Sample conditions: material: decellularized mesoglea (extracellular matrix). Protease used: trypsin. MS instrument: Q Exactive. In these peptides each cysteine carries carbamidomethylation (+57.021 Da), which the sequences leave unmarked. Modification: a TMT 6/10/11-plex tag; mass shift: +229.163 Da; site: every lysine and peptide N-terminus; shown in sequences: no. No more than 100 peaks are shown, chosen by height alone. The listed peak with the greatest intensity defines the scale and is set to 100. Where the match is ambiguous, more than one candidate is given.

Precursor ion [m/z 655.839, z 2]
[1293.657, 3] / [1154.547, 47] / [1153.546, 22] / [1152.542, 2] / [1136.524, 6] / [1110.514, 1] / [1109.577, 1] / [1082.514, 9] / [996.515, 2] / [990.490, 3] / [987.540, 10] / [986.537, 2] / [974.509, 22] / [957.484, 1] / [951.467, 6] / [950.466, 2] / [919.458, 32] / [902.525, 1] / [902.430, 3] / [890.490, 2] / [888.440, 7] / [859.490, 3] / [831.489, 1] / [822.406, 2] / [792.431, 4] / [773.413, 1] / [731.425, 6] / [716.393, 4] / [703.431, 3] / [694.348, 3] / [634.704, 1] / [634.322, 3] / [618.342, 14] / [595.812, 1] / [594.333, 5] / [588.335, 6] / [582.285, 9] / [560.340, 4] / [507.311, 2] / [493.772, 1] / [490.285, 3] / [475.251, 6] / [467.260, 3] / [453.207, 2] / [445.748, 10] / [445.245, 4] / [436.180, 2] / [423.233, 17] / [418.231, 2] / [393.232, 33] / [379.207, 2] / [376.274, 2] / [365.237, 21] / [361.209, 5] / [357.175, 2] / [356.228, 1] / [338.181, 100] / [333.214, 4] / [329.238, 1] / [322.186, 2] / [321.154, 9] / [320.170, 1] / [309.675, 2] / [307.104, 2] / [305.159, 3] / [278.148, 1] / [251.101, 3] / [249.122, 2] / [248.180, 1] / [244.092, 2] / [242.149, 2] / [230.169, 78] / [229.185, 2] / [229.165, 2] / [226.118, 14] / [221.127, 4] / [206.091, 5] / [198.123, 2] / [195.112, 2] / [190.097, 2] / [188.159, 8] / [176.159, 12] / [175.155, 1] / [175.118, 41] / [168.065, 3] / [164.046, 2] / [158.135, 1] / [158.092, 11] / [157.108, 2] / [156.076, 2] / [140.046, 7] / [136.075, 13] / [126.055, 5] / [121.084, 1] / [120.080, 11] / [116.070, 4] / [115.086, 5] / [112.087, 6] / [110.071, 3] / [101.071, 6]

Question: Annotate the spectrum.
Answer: 175.118 y(1), 322.186 y(2), 423.233 y(3), 950.466 y(9), 361.209 b(1), 418.231 b(2), 475.251 b(3), 588.335 b(4), 716.393 b(5), 773.413 b(6), 888.440 b(7), 157.108 y(1)-H2O, 158.092 y(1)-NH3, 305.159 y(2)-NH3, 333.214 a(1), 560.340 a(4), 101.071 Imm-Q, 112.087 Imm-R-NH3, 120.080 Imm-F, 230.169 intact tag, 121.084 Imm-F isotope

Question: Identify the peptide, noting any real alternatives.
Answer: MGGIQGDTFR - 99%